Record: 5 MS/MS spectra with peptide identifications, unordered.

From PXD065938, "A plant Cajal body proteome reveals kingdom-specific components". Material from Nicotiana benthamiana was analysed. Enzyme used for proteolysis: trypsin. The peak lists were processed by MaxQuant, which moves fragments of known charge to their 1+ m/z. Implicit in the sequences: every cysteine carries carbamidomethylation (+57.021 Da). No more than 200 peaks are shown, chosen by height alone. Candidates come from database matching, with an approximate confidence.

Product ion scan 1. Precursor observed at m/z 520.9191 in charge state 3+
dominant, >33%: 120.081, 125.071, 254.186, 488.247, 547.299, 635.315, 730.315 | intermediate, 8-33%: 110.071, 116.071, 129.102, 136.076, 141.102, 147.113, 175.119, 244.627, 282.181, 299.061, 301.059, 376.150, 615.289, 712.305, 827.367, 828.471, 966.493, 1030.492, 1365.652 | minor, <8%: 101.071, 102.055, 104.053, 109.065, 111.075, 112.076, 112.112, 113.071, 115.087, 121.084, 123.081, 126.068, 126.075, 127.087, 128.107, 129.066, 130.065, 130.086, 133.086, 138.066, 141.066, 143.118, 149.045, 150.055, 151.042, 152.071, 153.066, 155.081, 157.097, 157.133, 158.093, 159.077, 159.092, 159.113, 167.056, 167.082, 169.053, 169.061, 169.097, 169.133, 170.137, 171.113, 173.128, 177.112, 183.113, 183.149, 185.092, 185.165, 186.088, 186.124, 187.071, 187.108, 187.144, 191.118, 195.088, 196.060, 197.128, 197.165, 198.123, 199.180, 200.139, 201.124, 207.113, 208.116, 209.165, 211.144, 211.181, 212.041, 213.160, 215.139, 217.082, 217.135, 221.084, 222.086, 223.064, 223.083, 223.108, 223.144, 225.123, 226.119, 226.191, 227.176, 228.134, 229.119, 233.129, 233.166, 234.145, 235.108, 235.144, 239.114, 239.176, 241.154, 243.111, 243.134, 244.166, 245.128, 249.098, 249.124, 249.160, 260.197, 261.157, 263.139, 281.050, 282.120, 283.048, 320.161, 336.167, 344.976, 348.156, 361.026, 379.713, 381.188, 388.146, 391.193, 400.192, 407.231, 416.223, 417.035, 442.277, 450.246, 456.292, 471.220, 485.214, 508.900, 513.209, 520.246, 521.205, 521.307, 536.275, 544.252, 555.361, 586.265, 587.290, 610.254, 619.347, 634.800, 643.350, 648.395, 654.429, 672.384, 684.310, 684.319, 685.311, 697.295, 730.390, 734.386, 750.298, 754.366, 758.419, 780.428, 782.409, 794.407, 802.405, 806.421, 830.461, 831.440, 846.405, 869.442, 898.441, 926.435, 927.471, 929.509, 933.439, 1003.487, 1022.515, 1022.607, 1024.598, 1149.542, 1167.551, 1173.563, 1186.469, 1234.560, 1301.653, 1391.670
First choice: SGHVYADPVFPSER
Estimated confidence: confident, 99%
Bond coverage: 10 of 13
Precursor neutral mass: 1559.735 Da
Residues the ladder does not order: S1-H3, S12-E13
Peaks accounted for: 102.055 [imm E]; 110.071 [imm H]; 111.075 [imm H M+1]; 120.081 [imm F]; 121.084 [imm F M+1]; 136.076 [imm Y]; 158.093 [y1-NH3]; 175.119 [y1]; 244.627 [y4++]; 245.128 [y4++ M+1]; 282.120 [b3]; 381.188 [b4]; 391.193 [y3]; 416.223 [y7++]; 471.220 [y4-NH3]; 488.247 [y4]; 544.252 [b5]; 587.290 [a6]; 615.289 [b6]; 635.315 [y5]; 712.305 [b7-H2O]; 730.315 [b7]; 734.386 [y6]; 827.367 [b8]; 831.440 [y7]; 898.441 [a9]; 926.435 [b9]

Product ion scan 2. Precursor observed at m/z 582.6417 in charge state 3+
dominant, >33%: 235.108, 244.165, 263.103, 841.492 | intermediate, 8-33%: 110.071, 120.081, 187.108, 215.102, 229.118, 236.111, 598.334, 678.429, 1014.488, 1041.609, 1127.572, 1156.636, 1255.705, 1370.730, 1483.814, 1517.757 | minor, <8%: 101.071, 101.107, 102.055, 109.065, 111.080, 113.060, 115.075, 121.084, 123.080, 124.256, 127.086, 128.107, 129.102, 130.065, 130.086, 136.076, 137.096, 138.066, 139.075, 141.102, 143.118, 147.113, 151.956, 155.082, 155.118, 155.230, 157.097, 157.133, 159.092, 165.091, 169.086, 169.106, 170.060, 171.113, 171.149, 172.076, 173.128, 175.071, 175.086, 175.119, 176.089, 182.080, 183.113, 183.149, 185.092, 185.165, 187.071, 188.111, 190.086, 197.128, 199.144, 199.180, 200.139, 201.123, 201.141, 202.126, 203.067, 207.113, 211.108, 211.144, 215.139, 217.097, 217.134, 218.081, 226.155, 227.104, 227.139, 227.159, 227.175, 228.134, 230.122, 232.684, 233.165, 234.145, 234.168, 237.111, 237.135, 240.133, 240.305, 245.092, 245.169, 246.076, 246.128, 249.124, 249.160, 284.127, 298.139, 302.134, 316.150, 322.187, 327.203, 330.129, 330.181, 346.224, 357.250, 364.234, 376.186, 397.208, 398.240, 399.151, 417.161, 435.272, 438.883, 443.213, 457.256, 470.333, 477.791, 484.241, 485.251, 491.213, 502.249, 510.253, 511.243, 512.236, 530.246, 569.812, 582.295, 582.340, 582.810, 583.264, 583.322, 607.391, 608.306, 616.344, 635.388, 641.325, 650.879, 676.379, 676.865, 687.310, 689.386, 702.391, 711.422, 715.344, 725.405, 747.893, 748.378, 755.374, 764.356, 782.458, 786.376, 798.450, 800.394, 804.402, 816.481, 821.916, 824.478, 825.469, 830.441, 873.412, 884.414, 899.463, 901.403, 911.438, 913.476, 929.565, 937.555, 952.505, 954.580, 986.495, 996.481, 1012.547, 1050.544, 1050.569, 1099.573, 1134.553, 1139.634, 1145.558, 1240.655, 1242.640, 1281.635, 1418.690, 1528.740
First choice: DFIDVDSIYAHLLPK
Estimated confidence: confident, 99%
Bond coverage: 13 of 14
Precursor neutral mass: 1744.903 Da
Residues the ladder does not order: D1-F2
Peaks accounted for: 101.107 [imm K]; 110.071 [imm H]; 120.081 [imm F]; 121.084 [imm F M+1]; 129.102 [y1-H2O]; 130.086 [y1-NH3]; 136.076 [imm Y]; 147.113 [y1]; 173.128 [internal-SI-CO]; 175.071 [internal-DS-CO]; 183.113 [internal-SI-H2O]; 183.149 [internal-LP-CO]; 187.108 [internal-DV-CO]; 188.111 [internal-DV-CO M+1]; 199.180 [internal-LL-CO]; 201.123 [internal-SI]; 202.126 [internal-SI M+1]; 203.067 [internal-DS]; 211.144 [internal-LP]; 215.102 [internal-DV]; 226.155 [y2-H2O]; 227.139 [y2-NH3]; 227.159 [y2-H2O M+1]; 227.175 [internal-LL]; 229.118 [internal-ID]; 230.122 [internal-ID M+1]; 235.108 [a2]; 236.111 [a2 M+1]; 244.165 [y2]; 245.092 [b2-H2O]; 245.169 [y2 M+1]; 263.103 [b2]; 298.139 [internal-DSI-H2O]; 302.134 [internal-VDS]; 316.150 [internal-DSI]; 322.187 [internal-AHL]; 330.129 [internal-DVD]; 357.250 [y3]; 364.234 [internal-HLL]; 376.186 [b3]; 417.161 [internal-DVDS]; 435.272 [internal-AHLL]; 443.213 [internal-IDVD]; 470.333 [y4]; 477.791 [y8++]; 485.251 [internal-IYAH]; 491.213 [b4]; 569.812 [y10-H2O++]; 607.391 [y5]; 676.865 [y12-H2O++]; 678.429 [y6]; 841.492 [y7]; 937.555 [y8-NH3]; 954.580 [y8]; 1041.609 [y9]; 1156.636 [y10]; 1255.705 [y11]; 1370.730 [y12]; 1483.814 [y13]

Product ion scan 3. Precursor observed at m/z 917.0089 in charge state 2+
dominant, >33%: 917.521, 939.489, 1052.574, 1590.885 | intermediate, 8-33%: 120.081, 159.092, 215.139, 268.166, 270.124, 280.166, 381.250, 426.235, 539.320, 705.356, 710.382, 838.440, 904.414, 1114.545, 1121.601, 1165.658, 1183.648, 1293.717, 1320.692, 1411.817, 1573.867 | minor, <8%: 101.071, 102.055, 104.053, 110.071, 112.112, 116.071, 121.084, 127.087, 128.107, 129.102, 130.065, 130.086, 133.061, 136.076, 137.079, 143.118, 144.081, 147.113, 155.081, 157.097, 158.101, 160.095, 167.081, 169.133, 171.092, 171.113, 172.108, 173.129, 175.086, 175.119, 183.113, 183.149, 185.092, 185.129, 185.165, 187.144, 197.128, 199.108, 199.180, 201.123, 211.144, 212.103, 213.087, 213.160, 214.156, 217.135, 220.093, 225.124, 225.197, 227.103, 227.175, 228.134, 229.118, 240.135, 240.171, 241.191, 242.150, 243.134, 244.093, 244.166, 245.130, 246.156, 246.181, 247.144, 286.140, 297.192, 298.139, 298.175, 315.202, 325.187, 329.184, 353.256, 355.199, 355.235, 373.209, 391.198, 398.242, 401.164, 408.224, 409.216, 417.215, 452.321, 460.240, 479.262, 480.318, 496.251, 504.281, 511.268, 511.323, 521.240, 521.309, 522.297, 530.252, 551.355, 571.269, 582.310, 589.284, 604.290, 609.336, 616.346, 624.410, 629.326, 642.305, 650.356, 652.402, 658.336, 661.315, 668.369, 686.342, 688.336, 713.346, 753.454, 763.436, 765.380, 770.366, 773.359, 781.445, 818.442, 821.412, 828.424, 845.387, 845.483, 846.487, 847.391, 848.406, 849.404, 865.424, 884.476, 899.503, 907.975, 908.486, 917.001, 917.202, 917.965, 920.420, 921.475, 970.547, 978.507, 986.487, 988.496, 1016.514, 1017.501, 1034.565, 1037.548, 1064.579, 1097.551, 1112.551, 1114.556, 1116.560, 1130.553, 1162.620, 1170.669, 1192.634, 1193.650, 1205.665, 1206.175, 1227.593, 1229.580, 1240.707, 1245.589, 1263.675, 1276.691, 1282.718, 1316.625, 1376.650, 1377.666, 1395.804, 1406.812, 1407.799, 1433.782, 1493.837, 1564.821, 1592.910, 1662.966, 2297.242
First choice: EIPSLQLITQTLSYAR
Estimated confidence: confident, 99%
Bond coverage: 14 of 15
Precursor neutral mass: 1832.003 Da
Residues the ladder does not order: E1-I2
Peaks accounted for: 101.071 [imm Q]; 102.055 [a1]; 136.076 [imm Y]; 137.079 [imm Y M+1]; 157.097 [internal-PS-CO]; 158.101 [internal-PS-CO M+1]; 167.081 [internal-PS-H2O]; 173.129 [internal-SL-CO]; 175.119 [y1]; 183.113 [internal-SL-H2O]; 183.149 [internal-IP-CO]; 185.092 [internal-PS]; 199.180 [internal-LI-CO]; 201.123 [internal-SL]; 211.144 [internal-IP]; 214.156 [internal-LQ-CO]; 215.139 [a2]; 225.124 [b2-H2O]; 227.175 [internal-LI]; 242.150 [internal-LQ]; 243.134 [b2]; 246.156 [y2]; 280.166 [internal-IPS-H2O]; 298.175 [internal-IPS]; 329.184 [internal-SLQ]; 355.235 [internal-LQL]; 409.216 [y3]; 426.235 [internal-PSLQ]; 496.251 [y4]; 522.297 [b5-H2O]; 539.320 [internal-PSLQL]; 609.336 [y5]; 650.356 [b6-H2O]; 652.402 [internal-PSLQLI]; 710.382 [y6]; 753.454 [a7]; 763.436 [b7-H2O]; 781.445 [b7]; 821.412 [y7-NH3]; 838.440 [y7]; 921.475 [y8-H2O]; 939.489 [y8]; 1034.565 [y9-H2O]; 1052.574 [y9]; 1165.658 [y10]; 1276.691 [y11-NH3]; 1293.717 [y11]; 1406.812 [y12]; 1493.837 [y13]; 1573.867 [y14-NH3]; 1590.885 [y14]

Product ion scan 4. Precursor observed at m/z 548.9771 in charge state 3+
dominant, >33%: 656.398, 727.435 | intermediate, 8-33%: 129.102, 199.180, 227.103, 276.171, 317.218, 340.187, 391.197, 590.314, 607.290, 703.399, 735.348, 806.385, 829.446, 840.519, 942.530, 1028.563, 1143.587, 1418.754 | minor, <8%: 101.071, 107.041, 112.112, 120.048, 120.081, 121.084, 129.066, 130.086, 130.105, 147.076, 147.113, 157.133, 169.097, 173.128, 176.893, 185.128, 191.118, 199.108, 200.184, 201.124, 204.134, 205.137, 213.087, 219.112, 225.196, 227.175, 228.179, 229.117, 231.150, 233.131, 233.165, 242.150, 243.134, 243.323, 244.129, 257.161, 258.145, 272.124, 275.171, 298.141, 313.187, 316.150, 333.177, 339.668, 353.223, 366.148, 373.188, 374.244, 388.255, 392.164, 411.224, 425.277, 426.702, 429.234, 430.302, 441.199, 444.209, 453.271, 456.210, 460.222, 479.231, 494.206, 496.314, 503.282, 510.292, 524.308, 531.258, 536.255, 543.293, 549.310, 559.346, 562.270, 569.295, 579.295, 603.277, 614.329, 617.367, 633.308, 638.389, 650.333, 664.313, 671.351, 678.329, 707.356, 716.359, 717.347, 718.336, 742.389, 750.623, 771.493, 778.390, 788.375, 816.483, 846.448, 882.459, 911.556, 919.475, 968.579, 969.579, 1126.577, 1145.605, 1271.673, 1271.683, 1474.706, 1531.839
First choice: LLFKDPDILSDLQK
Estimated confidence: confident, 99%
Bond coverage: 12 of 13
Precursor neutral mass: 1643.909 Da
Residues the ladder does not order: P6-D7
Peaks accounted for: 101.071 [imm Q]; 120.081 [imm F]; 121.084 [imm F M+1]; 129.102 [y1-H2O]; 130.086 [y1-NH3]; 130.105 [y1-H2O M+1]; 147.113 [y1]; 199.180 [a2]; 200.184 [a2 M+1]; 227.175 [b2]; 228.179 [b2 M+1]; 257.161 [y2-H2O]; 258.145 [y2-NH3]; 275.171 [y2]; 298.141 [internal-LSD-H2O]; 316.150 [internal-LSD]; 374.244 [b3]; 388.255 [y3]; 391.197 [internal-FKD]; 429.234 [internal-DILS]; 441.199 [internal-DPDI]; 444.209 [internal-SDLQ]; 456.210 [internal-KDPD]; 503.282 [y4]; 590.314 [y5]; 617.367 [b5]; 703.399 [y6]; 816.483 [y7]; 829.446 [b7]; 942.530 [b8]; 1028.563 [y9]; 1143.587 [y10]; 1271.683 [y11]; 1418.754 [y12]; 1531.839 [y13]

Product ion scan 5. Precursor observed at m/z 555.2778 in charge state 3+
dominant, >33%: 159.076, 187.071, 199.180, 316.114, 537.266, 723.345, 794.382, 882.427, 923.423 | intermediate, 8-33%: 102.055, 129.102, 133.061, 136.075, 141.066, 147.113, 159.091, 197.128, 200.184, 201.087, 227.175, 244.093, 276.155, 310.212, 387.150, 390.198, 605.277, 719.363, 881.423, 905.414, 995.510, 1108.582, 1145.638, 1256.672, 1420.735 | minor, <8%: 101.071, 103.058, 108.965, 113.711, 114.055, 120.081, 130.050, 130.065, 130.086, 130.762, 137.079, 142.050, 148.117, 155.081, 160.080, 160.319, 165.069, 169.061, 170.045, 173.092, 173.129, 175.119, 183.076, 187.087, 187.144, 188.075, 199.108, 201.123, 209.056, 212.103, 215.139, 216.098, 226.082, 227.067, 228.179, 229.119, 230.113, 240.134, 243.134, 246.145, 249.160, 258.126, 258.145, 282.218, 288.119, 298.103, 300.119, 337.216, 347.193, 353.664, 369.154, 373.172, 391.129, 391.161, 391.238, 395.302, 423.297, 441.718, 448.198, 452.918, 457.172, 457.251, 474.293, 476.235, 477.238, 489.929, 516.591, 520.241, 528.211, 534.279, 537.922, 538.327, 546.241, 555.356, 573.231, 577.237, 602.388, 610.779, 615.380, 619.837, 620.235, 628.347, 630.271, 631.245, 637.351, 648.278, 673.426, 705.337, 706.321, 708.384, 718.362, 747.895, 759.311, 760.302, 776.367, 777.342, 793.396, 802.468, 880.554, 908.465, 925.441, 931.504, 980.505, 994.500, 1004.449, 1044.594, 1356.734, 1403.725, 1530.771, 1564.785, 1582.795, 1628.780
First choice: DQM(ox)QTLEEAKDVLK
Estimated confidence: fairly confident, 90%
Bond coverage: 10 of 13
Precursor neutral mass: 1662.812 Da
Residues the ladder does not order: D1-Q2, D11-L13
Peaks accounted for: 101.071 [imm Q]; 102.055 [imm E]; 103.058 [imm E M+1]; 129.102 [y1-H2O]; 130.086 [y1-NH3]; 147.113 [y1]; 148.117 [y1 M+1]; 216.098 [a2]; 226.082 [b2-H2O]; 227.067 [b2-NH3]; 244.093 [b2]; 337.216 [y6++]; 391.129 [b3]; 457.251 [y8-H2O++]; 474.293 [y4]; 602.388 [y5]; 620.235 [b5]; 628.347 [y11-H2O++]; 637.351 [y11++]; 673.426 [y6]; 802.468 [y7]; 931.504 [y8]; 1044.594 [y9]; 1145.638 [y10]; 1256.672 [y11-NH3]; 1356.734 [y12-CH4SO]; 1420.735 [y12]; 1530.771 [y13-H2O]